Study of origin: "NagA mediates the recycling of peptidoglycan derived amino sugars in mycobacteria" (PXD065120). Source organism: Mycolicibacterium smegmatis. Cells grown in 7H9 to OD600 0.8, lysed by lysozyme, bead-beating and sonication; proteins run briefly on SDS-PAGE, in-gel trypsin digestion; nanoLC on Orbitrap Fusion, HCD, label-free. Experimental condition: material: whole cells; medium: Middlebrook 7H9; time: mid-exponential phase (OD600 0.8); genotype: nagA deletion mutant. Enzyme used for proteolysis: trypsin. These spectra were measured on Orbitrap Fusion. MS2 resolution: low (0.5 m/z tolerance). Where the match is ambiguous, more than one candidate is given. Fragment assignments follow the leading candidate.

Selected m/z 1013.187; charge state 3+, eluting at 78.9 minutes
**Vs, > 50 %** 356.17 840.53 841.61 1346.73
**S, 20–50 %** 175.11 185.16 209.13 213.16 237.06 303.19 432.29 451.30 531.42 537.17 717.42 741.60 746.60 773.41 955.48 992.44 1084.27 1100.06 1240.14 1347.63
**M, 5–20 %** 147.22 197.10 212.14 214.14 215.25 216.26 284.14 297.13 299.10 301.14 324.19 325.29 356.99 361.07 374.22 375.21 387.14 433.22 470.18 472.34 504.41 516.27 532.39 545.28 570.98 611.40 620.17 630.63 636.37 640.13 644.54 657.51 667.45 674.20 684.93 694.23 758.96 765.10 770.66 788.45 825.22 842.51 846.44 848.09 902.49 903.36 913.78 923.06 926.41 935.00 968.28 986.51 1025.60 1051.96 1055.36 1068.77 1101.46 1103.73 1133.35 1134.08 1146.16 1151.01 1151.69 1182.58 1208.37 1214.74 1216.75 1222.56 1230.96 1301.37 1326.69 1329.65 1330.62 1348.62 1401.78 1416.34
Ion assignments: y1 at 175.11, y4 at 516.27, y7 at 840.53, y8 at 955.48, y20^2 at 1133.35, y21^2 at 1182.58, y22^2 at 1240.14, b2 at 237.06, b3 at 374.22, b6 at 773.41, b10^2 at 570.98, b11^2 at 644.54, b3-H2O at 356.17, a2 at 209.13, y3 or b6^2 at 387.14, b3-H2O iso1 at 356.99, y7 iso1 at 841.61
Ranking:
1. HVHWNVVGPNFIGVHEM[+15.9949]IDPQVELVR	99%
Share of listed intensity explained: 28%
Bonds covered: 11 of 25
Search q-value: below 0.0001
Protein: DNA protection during starvation protein (dps, A0R692)
Position in protein: 37-62
Species: Mycolicibacterium smegmatis
Observed mass: 3036.539 Da